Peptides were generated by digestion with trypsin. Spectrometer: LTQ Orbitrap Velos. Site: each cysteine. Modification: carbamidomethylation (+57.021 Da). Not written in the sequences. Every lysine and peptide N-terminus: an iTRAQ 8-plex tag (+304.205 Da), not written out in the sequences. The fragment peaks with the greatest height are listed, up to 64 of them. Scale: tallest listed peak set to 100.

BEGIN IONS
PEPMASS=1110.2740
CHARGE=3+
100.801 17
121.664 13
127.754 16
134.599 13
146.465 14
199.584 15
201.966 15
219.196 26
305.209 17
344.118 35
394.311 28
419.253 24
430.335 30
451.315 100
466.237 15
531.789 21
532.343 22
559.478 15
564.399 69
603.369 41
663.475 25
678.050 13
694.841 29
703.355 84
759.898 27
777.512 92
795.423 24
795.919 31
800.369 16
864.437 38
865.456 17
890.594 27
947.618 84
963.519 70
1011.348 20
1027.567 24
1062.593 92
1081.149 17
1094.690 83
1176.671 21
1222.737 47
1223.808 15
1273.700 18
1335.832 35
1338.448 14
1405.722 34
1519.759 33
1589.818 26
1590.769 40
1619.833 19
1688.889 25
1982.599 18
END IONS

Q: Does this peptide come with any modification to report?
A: Yes. On the peptide: oxidation on M5 and oxidation on M14.

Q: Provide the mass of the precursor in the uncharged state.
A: 3327.800 Da, where the mass equals 3 times (m/z − 1.00728).

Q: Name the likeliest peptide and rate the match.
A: NIANM(ox)VVNNDLAVM(ox)SAIQFGINVLK
Posterior probability: 0.99

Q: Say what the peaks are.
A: [(305.209, "tag ion"), (344.118, "int(NND)"), (419.253, "b(1)"), (451.315, "y(1)"), (532.343, "b(2)"), (564.399, "y(2)"), (603.369, "b(3)"), (663.475, "y(3)"), (777.512, "y(4)"), (890.594, "y(5)"), (947.618, "y(6)"), (963.519, "b(6)"), (1062.593, "b(7)"), (1094.690, "y(7)"), (1222.737, "y(8)"), (1335.832, "y(9)"), (1405.722, "b(10)"), (1589.818, "b(12)"), (1688.889, "b(13)")]